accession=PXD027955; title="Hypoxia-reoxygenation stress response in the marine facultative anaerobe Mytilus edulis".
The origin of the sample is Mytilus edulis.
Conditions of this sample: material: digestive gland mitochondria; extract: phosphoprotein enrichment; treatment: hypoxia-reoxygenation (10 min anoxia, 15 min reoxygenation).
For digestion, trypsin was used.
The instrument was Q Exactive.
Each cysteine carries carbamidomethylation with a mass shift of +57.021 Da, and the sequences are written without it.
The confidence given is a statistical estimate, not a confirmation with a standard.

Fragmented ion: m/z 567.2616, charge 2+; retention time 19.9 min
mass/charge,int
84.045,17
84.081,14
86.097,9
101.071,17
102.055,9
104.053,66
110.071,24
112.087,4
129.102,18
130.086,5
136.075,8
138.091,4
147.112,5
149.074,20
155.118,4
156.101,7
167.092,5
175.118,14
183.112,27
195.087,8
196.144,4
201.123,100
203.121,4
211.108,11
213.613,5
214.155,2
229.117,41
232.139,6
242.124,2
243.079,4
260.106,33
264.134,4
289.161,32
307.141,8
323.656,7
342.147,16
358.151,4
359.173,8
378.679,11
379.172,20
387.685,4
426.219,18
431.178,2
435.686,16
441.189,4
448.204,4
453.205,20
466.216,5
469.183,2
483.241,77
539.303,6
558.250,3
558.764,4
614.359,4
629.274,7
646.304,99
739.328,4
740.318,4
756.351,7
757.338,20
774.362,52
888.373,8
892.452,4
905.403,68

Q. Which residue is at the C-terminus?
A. Arginine (R)

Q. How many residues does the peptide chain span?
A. 10 residues.

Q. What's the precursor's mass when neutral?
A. Using (m/z − 1.00728) × 2, the mass is 1132.509 Da.

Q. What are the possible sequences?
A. EVMQYGHGGR
Chance of being right: 99%

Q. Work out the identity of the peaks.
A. 84.045 = imm(E-H2O) | 101.071 = imm(Q) | 102.055 = a1 | 104.053 = imm(M) | 110.071 = imm(H) | 112.087 = imm(R-NH3) | 136.075 = imm(Y) | 167.092 = int GH-CO | 175.118 = y1 | 195.087 = int GH | 201.123 = a2 | 211.108 = b2-H2O | 229.117 = b2 | 232.139 = y2 | 242.124 = y5(2+) | 260.106 = int MQ | 289.161 = y3 | 323.656 = y6(2+) | 342.147 = b3-H2O | 358.151 = int YGH | 359.173 = int VMQ | 379.172 = y7-NH3(2+) | 387.685 = y7(2+) | 426.219 = y4 | 453.205 = y8(2+) | 466.216 = y5-NH3 | 483.241 = y5 | 558.250 = precursor-H2O(2+) | 629.274 = y6-NH3 | 646.304 = y6 | 757.338 = y7-NH3 | 774.362 = y7 | 888.373 = y8-NH3 | 905.403 = y8

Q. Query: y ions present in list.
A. y1, y2, y3, y4, y5, y6, y7 and y8.

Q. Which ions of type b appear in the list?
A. b2.